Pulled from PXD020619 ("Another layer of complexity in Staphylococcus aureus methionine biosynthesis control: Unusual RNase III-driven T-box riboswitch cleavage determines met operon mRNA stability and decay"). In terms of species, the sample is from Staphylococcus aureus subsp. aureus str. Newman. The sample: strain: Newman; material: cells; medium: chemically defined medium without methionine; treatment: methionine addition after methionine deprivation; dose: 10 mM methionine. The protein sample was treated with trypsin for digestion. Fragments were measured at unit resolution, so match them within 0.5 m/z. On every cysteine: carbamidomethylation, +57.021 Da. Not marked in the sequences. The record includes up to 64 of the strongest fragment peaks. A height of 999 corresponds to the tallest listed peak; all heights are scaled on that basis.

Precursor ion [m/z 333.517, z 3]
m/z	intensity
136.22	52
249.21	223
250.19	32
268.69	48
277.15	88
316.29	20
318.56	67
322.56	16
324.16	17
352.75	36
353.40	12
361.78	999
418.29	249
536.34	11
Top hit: YIGETNR(+10.01)K(+8.01) (confidence 80%)
Neutral mass: 997.529 Da
Explained peaks: 249.21 (a2+) | 268.69 (y4++) | 277.15 (b2+) | 352.75 (y6-H2O++) | 361.78 (y6++) | 418.29 (y7++ or y3-NH3+) | 536.34 (y4+)